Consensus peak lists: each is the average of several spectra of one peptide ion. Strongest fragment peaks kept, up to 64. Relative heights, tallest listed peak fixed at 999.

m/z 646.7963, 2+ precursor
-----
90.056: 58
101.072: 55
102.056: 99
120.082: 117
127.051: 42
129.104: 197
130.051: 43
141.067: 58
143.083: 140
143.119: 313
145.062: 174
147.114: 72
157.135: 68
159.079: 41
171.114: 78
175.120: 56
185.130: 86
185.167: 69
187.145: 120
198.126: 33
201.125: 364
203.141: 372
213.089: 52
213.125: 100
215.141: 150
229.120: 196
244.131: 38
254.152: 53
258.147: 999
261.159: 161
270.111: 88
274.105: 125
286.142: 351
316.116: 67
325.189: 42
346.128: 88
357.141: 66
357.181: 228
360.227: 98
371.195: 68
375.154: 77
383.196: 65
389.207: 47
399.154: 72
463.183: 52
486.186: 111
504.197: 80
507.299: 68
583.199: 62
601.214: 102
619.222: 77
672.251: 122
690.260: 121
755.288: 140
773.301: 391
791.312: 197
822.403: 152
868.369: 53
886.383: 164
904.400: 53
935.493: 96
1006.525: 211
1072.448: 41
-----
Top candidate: SGETEDATIADLA (confidence 99%)
Modified residues: none; Molecular formula: C52H85N13O25; Monoisotopic mass: 1291.5780 Da; Explained intensity: 35%; Bond coverage: 10 of 12; Species: Escherichia coli
Explained peaks:
-----
90.056: 58 y1
101.072: 55 ?
102.056: 99 E immonium
120.082: 117 ?
127.051: 42 b2-H2O
129.104: 197 ?
130.051: 43 ?
141.067: 58 ?
143.083: 140 ?
143.119: 313 ?
145.062: 174 b2
147.114: 72 ?
157.135: 68 ?
159.079: 41 ?
171.114: 78 ?
175.120: 56 ?
185.130: 86 y2-H2O
185.167: 69 ?
187.145: 120 ?
198.126: 33 ?
201.125: 364 ?
203.141: 372 y2
213.089: 52 ?
213.125: 100 ?
215.141: 150 ?
229.120: 196 ?
244.131: 38 ?
254.152: 53 ?
258.147: 999 ?
261.159: 161 ?
270.111: 88 ?
274.105: 125 b3
286.142: 351 ?
316.116: 67 EDA internal
325.189: 42 ?
346.128: 88 TED internal
357.141: 66 b4-H2O
357.181: 228 ?
360.227: 98 ?
371.195: 68 y4-H2O
375.154: 77 b4
383.196: 65 ?
389.207: 47 y4
399.154: 72 ?
463.183: 52 ?
486.186: 111 b5-H2O
504.197: 80 b5
507.299: 68 ?
583.199: 62 ?
601.214: 102 b6-H2O
619.222: 77 b6
672.251: 122 b7-H2O
690.260: 121 b7
755.288: 140 ?
773.301: 391 b8-H2O
791.312: 197 b8
822.403: 152 ?
868.369: 53 ?
886.383: 164 b9-H2O
904.400: 53 b9
935.493: 96 ?
1006.525: 211 ?
1072.448: 41 b11-H2O
-----

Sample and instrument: In terms of species, the sample is from Escherichia coli. Dissociation method: HCD.